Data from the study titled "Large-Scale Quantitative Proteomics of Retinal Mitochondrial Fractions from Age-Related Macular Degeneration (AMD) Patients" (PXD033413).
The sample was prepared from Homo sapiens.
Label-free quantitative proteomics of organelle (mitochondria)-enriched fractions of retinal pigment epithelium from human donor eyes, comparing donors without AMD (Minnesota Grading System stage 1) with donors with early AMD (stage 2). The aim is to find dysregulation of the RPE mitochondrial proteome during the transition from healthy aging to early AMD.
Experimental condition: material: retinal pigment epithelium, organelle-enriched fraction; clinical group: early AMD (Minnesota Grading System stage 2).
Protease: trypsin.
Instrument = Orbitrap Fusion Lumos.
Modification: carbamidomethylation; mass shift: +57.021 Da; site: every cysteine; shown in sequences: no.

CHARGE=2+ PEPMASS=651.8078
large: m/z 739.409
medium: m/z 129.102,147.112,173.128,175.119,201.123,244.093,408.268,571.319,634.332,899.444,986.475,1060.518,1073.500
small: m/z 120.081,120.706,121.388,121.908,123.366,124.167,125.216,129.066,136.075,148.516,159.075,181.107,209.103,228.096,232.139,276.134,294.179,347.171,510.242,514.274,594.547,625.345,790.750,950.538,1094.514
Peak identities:
y1+ +R: 175.12
y2+ +G: 232.14
y5+ +PLE: 571.32
y7+ +PA: 739.41
y8+ +C: 899.44
y9+ +S: 986.48
y10+ +S: 1073.50
b2+ +AS: 159.08
Sequences that fit: {"ASASSCPAPLEGR": "almost certain, 99%"}
Modified residues: only the fixed ones; Formula: C52H87N17O20S; Calculated monoisotopic mass: 1301.6034 Da; Mass error: -1.8 ppm; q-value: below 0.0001